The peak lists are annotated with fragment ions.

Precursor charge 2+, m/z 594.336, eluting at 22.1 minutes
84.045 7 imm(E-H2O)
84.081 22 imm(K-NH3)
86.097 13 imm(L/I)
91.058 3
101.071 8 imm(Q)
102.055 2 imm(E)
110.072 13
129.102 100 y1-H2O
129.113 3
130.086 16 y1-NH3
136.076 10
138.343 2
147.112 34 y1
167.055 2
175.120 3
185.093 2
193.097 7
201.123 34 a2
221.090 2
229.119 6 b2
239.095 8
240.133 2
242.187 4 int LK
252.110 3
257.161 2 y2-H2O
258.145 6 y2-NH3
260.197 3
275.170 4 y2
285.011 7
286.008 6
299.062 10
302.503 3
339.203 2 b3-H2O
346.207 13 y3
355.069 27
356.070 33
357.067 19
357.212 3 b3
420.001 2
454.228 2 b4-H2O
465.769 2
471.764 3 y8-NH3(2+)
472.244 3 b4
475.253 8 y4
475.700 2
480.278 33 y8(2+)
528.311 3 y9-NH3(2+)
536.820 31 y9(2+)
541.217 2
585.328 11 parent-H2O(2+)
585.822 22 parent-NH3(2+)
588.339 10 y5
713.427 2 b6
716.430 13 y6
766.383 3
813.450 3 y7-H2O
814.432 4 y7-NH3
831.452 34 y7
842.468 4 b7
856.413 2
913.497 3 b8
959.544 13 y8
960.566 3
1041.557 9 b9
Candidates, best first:
  DLKDKIEAQK [confident]
Mods: none; Chemical formula: C51H90N14O18; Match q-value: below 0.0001; Species: Nasonia vitripennis; Residues the ladder does not order: none

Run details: This sample is of Nasonia vitripennis origin. Digestion of the proteins employed trypsin. The experiment used Q Exactive HF as its mass spectrometer.